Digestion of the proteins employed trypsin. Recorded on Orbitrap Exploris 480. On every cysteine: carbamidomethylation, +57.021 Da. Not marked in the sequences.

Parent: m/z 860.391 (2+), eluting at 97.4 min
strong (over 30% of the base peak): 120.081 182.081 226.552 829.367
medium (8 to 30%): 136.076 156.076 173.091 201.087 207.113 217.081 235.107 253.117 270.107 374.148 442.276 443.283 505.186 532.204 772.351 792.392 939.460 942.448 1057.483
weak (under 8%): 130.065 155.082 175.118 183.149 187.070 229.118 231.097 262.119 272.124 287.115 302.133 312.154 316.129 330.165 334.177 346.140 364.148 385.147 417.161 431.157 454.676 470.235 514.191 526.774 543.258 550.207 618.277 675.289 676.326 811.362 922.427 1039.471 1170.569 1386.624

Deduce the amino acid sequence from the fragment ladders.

A precursor at m/z 860.391 with charge 2+ means a neutral mass of 1718.767 Da.

Stepping through the y ions from the C-terminus, beginning from water plus a proton (19.018):
y1 156.076: +137.058 = H
y2 287.115: +131.039 = M
y3 374.148: +87.033 = S
y4 505.186: +131.038 = M
y5 618.277: +113.091 = L/I
y6 675.289: +57.012 = G
y7 772.351: +97.062 = P
y8 829.367: +57.016 = G
y9 942.448: +113.081 = L/I
y10 1057.483: +115.035 = D
y11 1170.569: +113.086 = L/I
y13 1386.624: +216.055 = a gap consistent with D + T, or E + S
Subtracting the last y ion from MH+: 333.15 = a gap consistent with F + W

Starting from a proton (1.007), the b series reads from the N-terminus:
b? 187.070: +186.063 = a gap consistent with W, or A + D, or E + G
b? 550.207: +363.137 = an unresolved gap

b 187.070 plus y 1386.624 differs from the neutral mass plus two protons by 147.09 = F

The steps fix [gap 186.063]F[gap 216.055]LDLGPGLMSMH, where a mass stands for residues that they leave open. I and L are not distinguished.

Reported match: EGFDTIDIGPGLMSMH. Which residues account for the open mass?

EG weighs 186.064, for the gap of 186.063.
DT weighs 216.075, for the gap of 216.055.
The peptide's calculated mass is 1718.764 Da.

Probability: 99%
What each peak is: 156.08 -> y1, 287.12 -> y2, 374.15 -> y3, 505.19 -> y4, 618.28 -> y5, 675.29 -> y6, 772.35 -> y7, 829.37 -> y8, 942.45 -> y9, 1057.48 -> y10, 1170.57 -> y11, 1386.62 -> y13, 187.07 -> b2, 550.21 -> b5, 811.36 -> y8-H2O, 1039.47 -> y10-H2O, 316.13 -> b3-H2O, 431.16 -> b4-H2O, 532.20 -> b5-H2O, 312.15 -> internal DTI-H2O, 330.17 -> internal DTI, 346.14 -> internal FDT-H2O, 364.15 -> internal FDT, 120.08 -> F immonium